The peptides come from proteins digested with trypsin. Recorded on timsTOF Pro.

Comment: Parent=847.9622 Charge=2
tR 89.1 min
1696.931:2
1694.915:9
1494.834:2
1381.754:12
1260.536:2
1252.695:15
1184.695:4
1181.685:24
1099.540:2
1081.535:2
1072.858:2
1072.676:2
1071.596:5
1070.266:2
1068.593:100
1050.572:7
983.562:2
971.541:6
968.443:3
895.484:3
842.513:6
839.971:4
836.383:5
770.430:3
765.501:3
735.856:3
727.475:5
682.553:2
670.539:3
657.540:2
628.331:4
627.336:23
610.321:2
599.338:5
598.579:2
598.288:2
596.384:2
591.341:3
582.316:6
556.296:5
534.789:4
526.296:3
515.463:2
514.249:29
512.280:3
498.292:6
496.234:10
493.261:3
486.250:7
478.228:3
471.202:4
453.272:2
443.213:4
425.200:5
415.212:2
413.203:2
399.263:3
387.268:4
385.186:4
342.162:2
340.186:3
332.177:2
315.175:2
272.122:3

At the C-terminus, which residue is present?
R = arginine.

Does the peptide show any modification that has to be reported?
No modification to report.

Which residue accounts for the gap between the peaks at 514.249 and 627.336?
Here the gap is 113.087, a match for leucine or isoleucine (L/I) with its residue mass of 113.084.

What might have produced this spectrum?
* EALEALPEDLQVLVR [99%]

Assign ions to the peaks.
340.186 -> internal-LPE, 387.268 -> y3, 415.212 -> a4, 425.200 -> b4-H2O, 443.213 -> b4, 486.250 -> a5, 496.234 -> b5-H2O, 514.249 -> b5, 526.296 -> y9-NH3^2, 591.341 -> y10^2, 599.338 -> a6, 627.336 -> b6, 727.475 -> y6, 842.513 -> y7, 968.443 -> b9, 971.541 -> y8, 1050.572 -> y9-H2O, 1068.593 -> y9, 1081.535 -> b10, 1181.685 -> y10, 1252.695 -> y11, 1381.754 -> y12, 1494.834 -> y13, 1694.915 -> precursor